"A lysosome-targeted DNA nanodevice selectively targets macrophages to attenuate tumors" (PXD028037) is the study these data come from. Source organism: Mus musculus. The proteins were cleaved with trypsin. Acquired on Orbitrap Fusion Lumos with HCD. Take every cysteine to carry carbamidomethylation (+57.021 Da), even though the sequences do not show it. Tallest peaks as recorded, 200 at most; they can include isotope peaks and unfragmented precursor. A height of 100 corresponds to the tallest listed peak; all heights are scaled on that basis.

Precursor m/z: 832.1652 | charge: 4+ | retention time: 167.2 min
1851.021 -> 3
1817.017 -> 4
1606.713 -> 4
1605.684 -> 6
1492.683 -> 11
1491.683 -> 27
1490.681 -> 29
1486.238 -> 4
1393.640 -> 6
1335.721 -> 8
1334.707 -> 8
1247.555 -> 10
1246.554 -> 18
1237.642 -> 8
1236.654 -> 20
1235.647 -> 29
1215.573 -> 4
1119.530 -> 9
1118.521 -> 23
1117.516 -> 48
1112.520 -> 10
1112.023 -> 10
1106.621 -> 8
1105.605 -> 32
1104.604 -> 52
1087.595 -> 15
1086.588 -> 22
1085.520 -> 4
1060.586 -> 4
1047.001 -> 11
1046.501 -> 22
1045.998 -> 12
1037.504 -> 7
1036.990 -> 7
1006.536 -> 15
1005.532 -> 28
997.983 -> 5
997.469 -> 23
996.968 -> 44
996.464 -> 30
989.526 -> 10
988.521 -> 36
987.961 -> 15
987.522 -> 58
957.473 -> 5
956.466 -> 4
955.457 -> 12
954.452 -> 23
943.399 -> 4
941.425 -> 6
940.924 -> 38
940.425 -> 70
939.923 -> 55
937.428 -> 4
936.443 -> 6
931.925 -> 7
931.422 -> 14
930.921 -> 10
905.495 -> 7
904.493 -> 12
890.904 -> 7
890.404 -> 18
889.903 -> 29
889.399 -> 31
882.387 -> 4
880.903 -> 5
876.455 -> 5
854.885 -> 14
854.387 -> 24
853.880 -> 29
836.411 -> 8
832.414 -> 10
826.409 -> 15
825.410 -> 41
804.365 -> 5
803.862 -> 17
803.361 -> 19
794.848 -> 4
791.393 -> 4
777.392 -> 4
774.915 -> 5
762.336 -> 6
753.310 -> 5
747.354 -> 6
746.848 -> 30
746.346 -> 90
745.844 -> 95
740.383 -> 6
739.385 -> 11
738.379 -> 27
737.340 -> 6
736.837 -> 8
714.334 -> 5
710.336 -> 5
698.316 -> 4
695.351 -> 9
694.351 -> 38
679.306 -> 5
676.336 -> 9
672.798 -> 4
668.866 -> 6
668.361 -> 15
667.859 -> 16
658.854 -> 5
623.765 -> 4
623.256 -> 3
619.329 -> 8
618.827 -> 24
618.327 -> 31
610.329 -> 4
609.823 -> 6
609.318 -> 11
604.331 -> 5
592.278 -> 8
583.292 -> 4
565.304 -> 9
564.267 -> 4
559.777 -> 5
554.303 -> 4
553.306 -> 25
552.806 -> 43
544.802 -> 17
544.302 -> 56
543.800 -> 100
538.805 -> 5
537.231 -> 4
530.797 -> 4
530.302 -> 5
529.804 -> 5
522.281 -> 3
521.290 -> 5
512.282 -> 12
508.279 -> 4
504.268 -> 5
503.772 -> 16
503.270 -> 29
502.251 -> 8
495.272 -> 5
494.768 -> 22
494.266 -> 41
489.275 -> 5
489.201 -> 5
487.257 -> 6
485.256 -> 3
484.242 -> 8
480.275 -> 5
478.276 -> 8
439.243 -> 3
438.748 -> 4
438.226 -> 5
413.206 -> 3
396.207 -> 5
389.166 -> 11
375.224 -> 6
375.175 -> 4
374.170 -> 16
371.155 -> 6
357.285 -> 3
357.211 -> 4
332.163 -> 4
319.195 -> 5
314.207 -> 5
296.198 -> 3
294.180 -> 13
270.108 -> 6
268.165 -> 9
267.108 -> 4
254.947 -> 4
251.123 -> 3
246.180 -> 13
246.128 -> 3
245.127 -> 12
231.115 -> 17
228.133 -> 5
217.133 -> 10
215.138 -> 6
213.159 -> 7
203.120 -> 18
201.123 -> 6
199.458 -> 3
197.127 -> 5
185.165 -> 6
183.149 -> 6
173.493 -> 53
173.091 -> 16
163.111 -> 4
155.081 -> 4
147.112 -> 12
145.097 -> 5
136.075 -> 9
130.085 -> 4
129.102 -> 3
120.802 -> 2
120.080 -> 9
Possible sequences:
  GAVLHSEPLTVMVLTATDPFEYESPEHEVK (99%)
Backbone bonds with an ion: 25 of 29
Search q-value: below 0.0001
Identified fragments:
147.112  y1
246.180  y2
375.224  y3
512.282  y4
738.379  y6
825.410  y7
413.206  y7^2
954.452  y8
1117.516  y9
1246.554  y10
1393.640  y11
1490.681  y12
745.844  y12^2
803.361  y13^2
853.880  y14^2
889.399  y15^2
939.923  y16^2
996.464  y17^2
1045.998  y18^2
228.133  b3
478.276  b5
565.304  b6
694.351  b7
396.207  b8^2
904.493  b9
1005.532  b10
503.270  b10^2
1104.604  b11
552.806  b11^2
1235.647  b12
618.327  b12^2
1334.707  b13
667.859  b13^2
129.102  y1-H2O
130.085  y1-NH3
357.211  y3-H2O
494.266  y4-H2O
936.443  y8-H2O
937.428  y8-NH3
736.837  y12-H2O^2
794.848  y13-NH3^2
930.921  y16-H2O^2
987.961  y17-NH3^2
1036.990  y18-H2O^2
676.336  b7-H2O
987.522  b10-H2O
1086.588  b11-H2O
543.800  b11-H2O^2
609.318  b12-H2O^2
658.854  b13-H2O^2
145.097  internal-TA-CO
155.081  internal-TA-H2O
173.091  internal-TA
185.165  internal-VL-CO
197.127  internal-LT-H2O
201.123  internal-TV
203.120  internal-VM-CO
213.159  internal-VL
215.138  internal-LT
217.133  internal-PF-CO
231.115  internal-VM
245.127  internal-PF
267.108  internal-EH
296.198  internal-LTV-H2O
314.207  internal-LTV
332.163  internal-TVM
374.170  internal-PFE
389.166  internal-TATD
489.201  internal-DPFE
537.231  internal-PFEY
753.310  internal-PFEYES
120.080  immonium F
136.075  immonium Y
246.128  internal-PF isotope
375.175  internal-PFE isotope
495.272  y4-H2O isotope
503.772  b10^2 isotope
544.302  b11-H2O^2 isotope
544.802  b11-H2O^2 2nd isotope
553.306  b11^2 isotope
609.823  b12-H2O^2 isotope
610.329  b12-H2O^2 2nd isotope
618.827  b12^2 isotope
619.329  b12^2 2nd isotope
668.361  b13^2 isotope
668.866  b13^2 2nd isotope
695.351  b7 isotope
737.340  y12-H2O^2 isotope
739.385  y6 isotope
740.383  y6 2nd isotope
746.346  y12^2 isotope
746.848  y12^2 2nd isotope
747.354  y12^2 3rd isotope
803.862  y13^2 isotope
804.365  y13^2 2nd isotope
826.409  y7 isotope
854.387  y14^2 isotope
854.885  y14^2 2nd isotope
889.903  y15^2 isotope
890.404  y15^2 2nd isotope
890.904  y15^2 3rd isotope
905.495  b9 isotope
931.422  y16-H2O^2 isotope
931.925  y16-H2O^2 2nd isotope
940.425  y16^2 isotope
940.924  y16^2 2nd isotope
941.425  y16^2 3rd isotope
955.457  y8 isotope
956.466  y8 2nd isotope
957.473  y8 3rd isotope
988.521  b10-H2O isotope
989.526  b10-H2O 2nd isotope
996.968  y17^2 isotope
997.469  y17^2 2nd isotope
1006.536  b10 isotope
1046.501  y18^2 isotope
1047.001  y18^2 2nd isotope
1087.595  b11-H2O isotope
1105.605  b11 isotope
1118.521  y9 isotope
1119.530  y9 2nd isotope
1236.654  b12 isotope
1247.555  y10 isotope
1335.721  b13 isotope
1491.683  y12 isotope
1492.683  y12 2nd isotope